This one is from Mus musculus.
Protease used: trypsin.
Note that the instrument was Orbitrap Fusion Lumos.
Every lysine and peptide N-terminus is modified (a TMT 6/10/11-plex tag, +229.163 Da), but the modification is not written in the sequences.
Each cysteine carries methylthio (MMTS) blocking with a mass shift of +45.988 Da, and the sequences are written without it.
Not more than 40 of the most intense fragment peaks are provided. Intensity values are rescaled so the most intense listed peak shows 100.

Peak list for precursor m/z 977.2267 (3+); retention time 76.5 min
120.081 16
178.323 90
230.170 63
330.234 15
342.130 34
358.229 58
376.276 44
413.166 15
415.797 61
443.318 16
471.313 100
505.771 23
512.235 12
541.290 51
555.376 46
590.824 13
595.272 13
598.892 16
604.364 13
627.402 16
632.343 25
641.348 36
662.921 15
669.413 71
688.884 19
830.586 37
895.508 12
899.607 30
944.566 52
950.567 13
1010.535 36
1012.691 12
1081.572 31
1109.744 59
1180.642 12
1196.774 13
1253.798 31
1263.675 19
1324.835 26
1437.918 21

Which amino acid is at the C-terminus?
Lysine, i.e. K.

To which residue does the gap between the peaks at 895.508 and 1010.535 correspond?
Subtraction gives 115.027, which matches the residue mass of aspartate (D) (115.027).

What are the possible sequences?
1) QIPTPEDAVTILAGSPLS(ph)PKK (99%)

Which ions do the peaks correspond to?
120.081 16 ?
178.323 90 ?
230.170 63 tag ion
330.234 15 a_1
342.130 34 PED internal
358.229 58 b_1
376.276 44 y_1
413.166 15 PEDA internal
415.797 61 y_3 2+
443.318 16 a_2
471.313 100 b_2
505.771 23 ?
512.235 12 PEDAV internal
541.290 51 ?
555.376 46 y_6-H3PO4 2+
590.824 13 ?
595.272 13 ?
598.892 16 y_7-H3PO4 2+
604.364 13 y_6 2+
627.402 16 y_8-H3PO4 2+
632.343 25 ?
641.348 36 ?
662.921 15 y_9-H3PO4 2+
669.413 71 b_4
688.884 19 ?
830.586 37 y_3
895.508 12 b_6
899.607 30 y_4-H3PO4
944.566 52 p-H3PO4 3+
950.567 13 ?
1010.535 36 b_7
1012.691 12 y_5-H3PO4
1081.572 31 b_8
1109.744 59 y_6-H3PO4
1180.642 12 b_9
1196.774 13 y_7-H3PO4
1253.798 31 y_8-H3PO4
1263.675 19 b_10-H2O
1324.835 26 y_9-H3PO4
1437.918 21 y_10-H3PO4

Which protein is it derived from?
Nascent polypeptide-associated complex subunit alpha, muscle-specific form (Naca, P70670), residues 1160 to 1180.